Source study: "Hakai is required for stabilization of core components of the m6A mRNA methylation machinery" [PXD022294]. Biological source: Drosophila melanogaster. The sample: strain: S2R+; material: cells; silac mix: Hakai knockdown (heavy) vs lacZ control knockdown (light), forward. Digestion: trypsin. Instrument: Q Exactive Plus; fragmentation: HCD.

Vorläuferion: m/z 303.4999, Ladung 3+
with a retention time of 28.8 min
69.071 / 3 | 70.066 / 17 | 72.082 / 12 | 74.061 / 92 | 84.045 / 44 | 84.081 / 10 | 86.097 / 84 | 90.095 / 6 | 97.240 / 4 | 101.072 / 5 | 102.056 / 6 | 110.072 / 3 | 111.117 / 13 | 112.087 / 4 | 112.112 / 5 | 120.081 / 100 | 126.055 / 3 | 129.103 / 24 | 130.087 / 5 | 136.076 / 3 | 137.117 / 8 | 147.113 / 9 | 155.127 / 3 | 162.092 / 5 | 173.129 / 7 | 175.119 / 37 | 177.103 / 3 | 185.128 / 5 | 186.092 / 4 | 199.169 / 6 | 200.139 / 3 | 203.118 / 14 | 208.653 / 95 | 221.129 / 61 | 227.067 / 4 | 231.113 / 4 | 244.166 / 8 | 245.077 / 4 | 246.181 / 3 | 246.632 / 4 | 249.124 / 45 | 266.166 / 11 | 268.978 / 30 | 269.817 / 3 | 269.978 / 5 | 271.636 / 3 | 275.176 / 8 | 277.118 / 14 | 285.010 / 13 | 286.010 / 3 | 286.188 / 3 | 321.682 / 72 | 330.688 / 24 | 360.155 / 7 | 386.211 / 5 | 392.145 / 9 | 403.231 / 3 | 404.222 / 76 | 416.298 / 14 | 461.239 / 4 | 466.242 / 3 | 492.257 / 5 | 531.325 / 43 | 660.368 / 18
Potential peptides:
* TFEDLKR: very strong
PTMs: none
Calculated mass: 907.4763 Da
Precursor mass error: +1.7 ppm
Matched intensity: 77%
Bond coverage: 5 of 6
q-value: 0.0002
Protein match: Splicing factor 3A subunit 3 (noi, O46106)
Protein's organism: Drosophila melanogaster
Matched peaks: immonium F (120.08), y3(2+) (208.65), a1 (74.06), immonium L/I (86.10), y6(2+) (404.22), y5-H2O(2+) (321.68), a2 (221.13), b2 (249.12), immonium E-H2O (84.05), y4 (531.33), y1 (175.12), y5(2+) (330.69), y5 (660.37), internal FE (277.12), y3 (416.30), y4(2+) (266.17), immonium K-NH3 (84.08), internal FED (392.15), b3-H2O (360.16), immonium E (102.06), internal ED-H2O (227.07), b2-H2O (231.11), internal ED (245.08), immonium R-NH3 (112.09), y3-NH3(2+) (200.14), y2-NH3 (286.19), y6(3+) (269.82)